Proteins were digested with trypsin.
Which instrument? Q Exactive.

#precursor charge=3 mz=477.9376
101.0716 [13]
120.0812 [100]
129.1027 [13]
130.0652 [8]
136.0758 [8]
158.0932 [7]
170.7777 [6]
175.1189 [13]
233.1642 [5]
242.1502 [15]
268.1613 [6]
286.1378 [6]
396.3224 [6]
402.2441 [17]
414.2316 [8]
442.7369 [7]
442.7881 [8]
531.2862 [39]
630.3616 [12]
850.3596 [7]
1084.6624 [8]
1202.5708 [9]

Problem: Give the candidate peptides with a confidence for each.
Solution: IQATLQFVEGVAR - 99%

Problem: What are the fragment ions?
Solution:
175.1189 → y1
402.2441 → y4
531.2862 → y5
630.3616 → y6
242.1502 → b2
414.2316 → b4
158.0932 → y1-NH3
286.1378 → int. VEG
101.0716 → imm. Q
120.0812 → imm. F

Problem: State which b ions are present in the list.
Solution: b2 and b4.

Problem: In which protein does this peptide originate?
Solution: Methyl-accepting chemotaxis protein (HMPREF9195_02195, A0AA87NPN1, Treponema medium), residues 66 to 78.

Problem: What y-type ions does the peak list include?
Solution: y1, y4, y5 and y6.